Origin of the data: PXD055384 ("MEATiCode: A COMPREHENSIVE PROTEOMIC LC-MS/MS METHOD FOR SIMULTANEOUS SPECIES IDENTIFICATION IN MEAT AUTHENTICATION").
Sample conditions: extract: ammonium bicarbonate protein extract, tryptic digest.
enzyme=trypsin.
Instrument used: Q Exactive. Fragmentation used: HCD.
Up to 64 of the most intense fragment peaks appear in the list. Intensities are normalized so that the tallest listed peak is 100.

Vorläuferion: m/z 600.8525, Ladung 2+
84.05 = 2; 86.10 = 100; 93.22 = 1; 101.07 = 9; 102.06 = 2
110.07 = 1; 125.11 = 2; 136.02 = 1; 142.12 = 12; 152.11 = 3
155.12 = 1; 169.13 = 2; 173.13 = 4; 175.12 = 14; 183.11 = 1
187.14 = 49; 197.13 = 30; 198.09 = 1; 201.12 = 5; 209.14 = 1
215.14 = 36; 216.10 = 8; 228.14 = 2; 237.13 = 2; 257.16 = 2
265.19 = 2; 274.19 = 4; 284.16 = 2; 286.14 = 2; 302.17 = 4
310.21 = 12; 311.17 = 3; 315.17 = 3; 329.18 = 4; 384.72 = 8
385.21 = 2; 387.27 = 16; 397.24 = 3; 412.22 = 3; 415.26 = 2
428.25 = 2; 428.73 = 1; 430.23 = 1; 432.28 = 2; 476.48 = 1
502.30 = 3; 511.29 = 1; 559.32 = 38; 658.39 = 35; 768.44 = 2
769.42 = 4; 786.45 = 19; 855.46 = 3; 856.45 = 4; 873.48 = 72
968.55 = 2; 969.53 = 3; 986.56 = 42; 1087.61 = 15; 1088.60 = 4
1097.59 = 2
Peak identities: 175.12 is y1 +R | 274.19 is y2 +V | 387.27 is y3 +I | 502.30 is y4 +D | 559.32 is y5 +G | 658.39 is y6 +V | 786.45 is y7 +Q | 873.48 is y8 +S | 986.56 is y9 +L | 1087.61 is y10 +T | 215.14 is b2 +IT | 415.26 is b4 +LS | 257.16 is y2-NH3 | 768.44 is y7-H2O | 769.42 is y7-NH3 | 384.72 is y7-H2O++ | 385.21 is y7-NH3++ | 855.46 is y8-H2O | 856.45 is y8-NH3 | 428.73 is y8-NH3++ | 968.55 is y9-H2O | 197.13 is b2-H2O | 310.21 is b3-H2O | 397.24 is b4-H2O | 187.14 is a2 | 173.13 is internal LS-CO | 183.11 is internal LS-H2O | 198.09 is internal SQ-H2O | 201.12 is internal LS | 216.10 is internal SQ | 228.14 is internal QV | 284.16 is internal TLS-H2O | 286.14 is internal GDI | 302.17 is internal TLS | 311.17 is internal LSQ-H2O | 315.17 is internal SQV | 329.18 is internal LSQ | 430.23 is internal TLSQ | 84.05 is imm Q-NH3 | 86.10 is imm L/I | 101.07 is imm Q
Potential peptides:
* ITLSQVGDIVR (98%)
Calculated mass: 1199.6874 Da
Error: +2.5 ppm
Bonds covered: 10 of 10
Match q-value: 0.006
Order not shown by the fragments: none